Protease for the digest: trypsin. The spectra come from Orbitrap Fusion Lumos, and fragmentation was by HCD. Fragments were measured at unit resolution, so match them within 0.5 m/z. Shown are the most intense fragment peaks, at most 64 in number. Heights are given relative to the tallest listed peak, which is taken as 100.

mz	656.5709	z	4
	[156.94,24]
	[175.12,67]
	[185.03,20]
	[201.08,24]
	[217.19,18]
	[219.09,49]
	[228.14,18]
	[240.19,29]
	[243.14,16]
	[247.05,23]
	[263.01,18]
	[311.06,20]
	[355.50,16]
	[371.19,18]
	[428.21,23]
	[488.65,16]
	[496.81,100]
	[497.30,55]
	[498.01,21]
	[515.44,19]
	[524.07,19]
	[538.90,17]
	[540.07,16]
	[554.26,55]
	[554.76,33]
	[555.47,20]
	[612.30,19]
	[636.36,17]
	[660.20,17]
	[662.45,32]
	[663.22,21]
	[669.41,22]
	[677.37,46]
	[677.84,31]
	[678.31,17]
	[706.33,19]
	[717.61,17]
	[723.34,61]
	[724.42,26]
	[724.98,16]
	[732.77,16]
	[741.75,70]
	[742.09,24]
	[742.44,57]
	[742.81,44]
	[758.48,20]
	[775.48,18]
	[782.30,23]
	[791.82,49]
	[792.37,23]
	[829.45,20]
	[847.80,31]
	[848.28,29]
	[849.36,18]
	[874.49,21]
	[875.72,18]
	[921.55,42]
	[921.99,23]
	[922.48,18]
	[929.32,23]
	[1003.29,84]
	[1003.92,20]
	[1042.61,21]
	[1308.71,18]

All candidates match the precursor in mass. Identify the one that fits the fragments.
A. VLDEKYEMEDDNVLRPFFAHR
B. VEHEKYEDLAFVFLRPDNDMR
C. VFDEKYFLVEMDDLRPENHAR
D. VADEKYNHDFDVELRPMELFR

C (VFDEKYFLVEMDDLRPENHAR).

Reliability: 99%
Peaks accounted for: 175.12 is y1, 219.09 is a2, 228.14 is y2-H2O, 247.05 is b2, 496.81 is y8++, 497.30 is y4, 554.26 is y9++, 612.30 is y10++, 677.37 is y11++, 723.34 is y6, 724.42 is y6 M+1, 741.75 is y12++, 782.30 is b6, 791.82 is y13++, 847.80 is y14++, 921.55 is y15++, 929.32 is b7, 1003.29 is y16++, 1042.61 is b8